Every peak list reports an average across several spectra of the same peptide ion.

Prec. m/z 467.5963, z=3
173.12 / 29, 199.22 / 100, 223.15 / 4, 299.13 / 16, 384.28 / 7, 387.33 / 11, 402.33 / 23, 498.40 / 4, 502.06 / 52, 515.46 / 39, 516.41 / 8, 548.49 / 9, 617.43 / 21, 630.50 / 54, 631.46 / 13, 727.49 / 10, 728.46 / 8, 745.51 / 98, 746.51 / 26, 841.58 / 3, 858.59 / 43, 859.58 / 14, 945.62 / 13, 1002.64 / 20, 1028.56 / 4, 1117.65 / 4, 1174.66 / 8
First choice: LIGDGSLDDLVRK - 0.99
Formula: C60H105N17O21 | Residues whose order the peaks leave open: V11-K13
Annotated peaks: {"a2+": 199.22, "y6+": 745.51, "y5+": 630.50, "y9++": 502.06, "y7+": 858.59, "y4+": 515.46, "y6+ 13C": 746.51, "y3+": 402.33, "y9+": 1002.64, "y7+ 13C": 859.58, "y8+": 945.62, "y5+ 13C": 631.46, "y6-H2O+": 727.49, "y11+": 1174.66, "y4+ 13C": 516.41, "y3-H2O+": 384.28, "y10+": 1117.65, "y4-NH3+": 498.40, "y7-NH3+": 841.58}

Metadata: Species of origin: Zea mays. Which fragmentation method? HCD. Low-resolution MS/MS; allow 0.5 m/z on fragment masses.